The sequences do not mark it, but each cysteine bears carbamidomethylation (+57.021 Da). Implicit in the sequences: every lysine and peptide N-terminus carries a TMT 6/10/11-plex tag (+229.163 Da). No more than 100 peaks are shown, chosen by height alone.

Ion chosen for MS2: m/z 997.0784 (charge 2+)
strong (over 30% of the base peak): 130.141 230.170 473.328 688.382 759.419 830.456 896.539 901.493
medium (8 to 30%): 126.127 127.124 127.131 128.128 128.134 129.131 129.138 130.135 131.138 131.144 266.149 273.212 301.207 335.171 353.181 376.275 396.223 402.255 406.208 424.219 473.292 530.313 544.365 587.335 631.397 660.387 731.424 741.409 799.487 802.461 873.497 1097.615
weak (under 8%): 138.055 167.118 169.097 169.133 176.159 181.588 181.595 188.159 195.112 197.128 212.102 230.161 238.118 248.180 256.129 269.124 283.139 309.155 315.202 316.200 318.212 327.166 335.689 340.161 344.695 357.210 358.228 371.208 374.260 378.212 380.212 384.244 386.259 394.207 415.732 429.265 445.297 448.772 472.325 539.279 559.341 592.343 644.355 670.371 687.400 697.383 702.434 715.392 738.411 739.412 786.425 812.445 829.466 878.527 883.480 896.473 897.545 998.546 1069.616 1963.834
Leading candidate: ATAGGTAAAPVPPASAPK
Confidence: 99%
Precursor error: +0.6 ppm; Explained intensity: 85%; Bond coverage: 16 of 17; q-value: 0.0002; Protein match: Large ribosomal subunit protein eL29 (RPL29, Q95281); Protein's organism: Sus scrofa; Residues the ladder does not order: P10-V11
Peak labels:
* 126.127 = tag reporter
* 127.124 = tag reporter
* 127.131 = tag reporter
* 128.128 = tag reporter
* 128.134 = tag reporter
* 129.131 = tag reporter
* 129.138 = tag reporter
* 130.135 = tag reporter
* 130.141 = tag reporter
* 131.138 = tag reporter
* 131.144 = tag reporter
* 167.118 = PP-CO internal
* 169.097 = AP internal
* 169.133 = PV-CO internal
* 195.112 = PP internal
* 197.128 = PV internal
* 230.170 = intact tag
* 238.118 = PAS-H2O internal
* 256.129 = PAS internal
* 266.149 = PPA internal
* 273.212 = a1
* 301.207 = b1
* 327.166 = PASA internal
* 353.181 = PPAS internal
* 374.260 = a2
* 376.275 = y1
* 384.244 = b2-H2O
* 402.255 = b2
* 424.219 = PPASA internal
* 445.297 = a3
* 473.292 = b3
* 473.328 = y2
* 530.313 = b4
* 544.365 = y3
* 559.341 = a5
* 587.335 = b5
* 631.397 = y4
* 660.387 = a6
* 670.371 = b6-H2O
* 688.382 = b6
* 702.434 = y5
* 731.424 = a7
* 741.409 = b7-H2O
* 759.419 = b7
* 799.487 = y6
* 802.461 = a8
* 812.445 = b8-H2O
* 830.456 = b8
* 873.497 = a9
* 878.527 = y7-H2O
* 883.480 = b9-H2O
* 896.539 = y7
* 897.545 = y7 iso1
* 901.493 = b9
* 1069.616 = a11
* 1097.615 = b11

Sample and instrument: The sample material stems from Sus scrofa domesticus. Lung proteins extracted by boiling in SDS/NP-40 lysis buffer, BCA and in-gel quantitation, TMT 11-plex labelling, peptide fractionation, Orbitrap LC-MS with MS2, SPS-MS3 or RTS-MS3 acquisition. The sample: material: lung tissue; tmt mix: control and hydrogen sulfide inhalation lung samples; fraction: fraction 4. Digestion: trypsin. Fragmentation by HCD; spectra measured on Orbitrap Fusion Lumos.